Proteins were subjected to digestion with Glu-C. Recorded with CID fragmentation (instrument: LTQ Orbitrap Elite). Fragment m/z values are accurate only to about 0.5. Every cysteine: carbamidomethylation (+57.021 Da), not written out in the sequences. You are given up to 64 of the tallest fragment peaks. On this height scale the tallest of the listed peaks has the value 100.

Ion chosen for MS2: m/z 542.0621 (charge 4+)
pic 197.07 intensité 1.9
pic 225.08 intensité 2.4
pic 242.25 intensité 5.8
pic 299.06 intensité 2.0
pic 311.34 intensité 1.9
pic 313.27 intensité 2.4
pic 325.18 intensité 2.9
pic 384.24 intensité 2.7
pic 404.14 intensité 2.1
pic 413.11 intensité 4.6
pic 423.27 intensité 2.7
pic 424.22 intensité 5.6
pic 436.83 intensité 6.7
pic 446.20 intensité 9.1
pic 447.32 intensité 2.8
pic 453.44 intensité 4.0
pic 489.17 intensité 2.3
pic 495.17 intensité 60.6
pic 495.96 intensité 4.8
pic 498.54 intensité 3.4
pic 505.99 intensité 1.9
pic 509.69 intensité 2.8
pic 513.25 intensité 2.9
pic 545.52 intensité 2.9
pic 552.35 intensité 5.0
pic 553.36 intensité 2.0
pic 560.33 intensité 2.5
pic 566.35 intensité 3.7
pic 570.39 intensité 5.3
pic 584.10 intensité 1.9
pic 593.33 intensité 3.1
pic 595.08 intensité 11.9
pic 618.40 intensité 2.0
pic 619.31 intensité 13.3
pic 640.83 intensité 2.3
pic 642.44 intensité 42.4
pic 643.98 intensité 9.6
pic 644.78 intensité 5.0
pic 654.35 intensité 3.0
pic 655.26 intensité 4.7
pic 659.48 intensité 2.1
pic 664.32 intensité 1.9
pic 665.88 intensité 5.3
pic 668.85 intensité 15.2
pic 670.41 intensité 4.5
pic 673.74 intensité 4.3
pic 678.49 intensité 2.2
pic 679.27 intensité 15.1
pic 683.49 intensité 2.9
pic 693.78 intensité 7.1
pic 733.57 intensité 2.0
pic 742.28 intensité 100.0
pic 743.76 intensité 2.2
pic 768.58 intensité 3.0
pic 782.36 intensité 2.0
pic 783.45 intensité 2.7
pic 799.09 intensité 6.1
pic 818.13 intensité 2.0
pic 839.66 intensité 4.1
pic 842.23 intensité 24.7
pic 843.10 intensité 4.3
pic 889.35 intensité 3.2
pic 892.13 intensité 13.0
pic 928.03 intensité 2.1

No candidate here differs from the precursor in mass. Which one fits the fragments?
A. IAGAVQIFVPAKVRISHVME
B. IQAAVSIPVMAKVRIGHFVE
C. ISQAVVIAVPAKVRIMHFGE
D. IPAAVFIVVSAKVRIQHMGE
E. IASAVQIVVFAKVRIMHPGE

Answer: B

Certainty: 99%
Explained peaks:
y11++	643.98
y13++	742.28
y13+++	495.17
y15++	842.23
y16+++	595.08
y18+++	642.44
b2+	242.25
b3+	313.27
b4+	384.24
y4-H2O+	513.25
b2-NH3+	225.08
b6-H2O+	552.35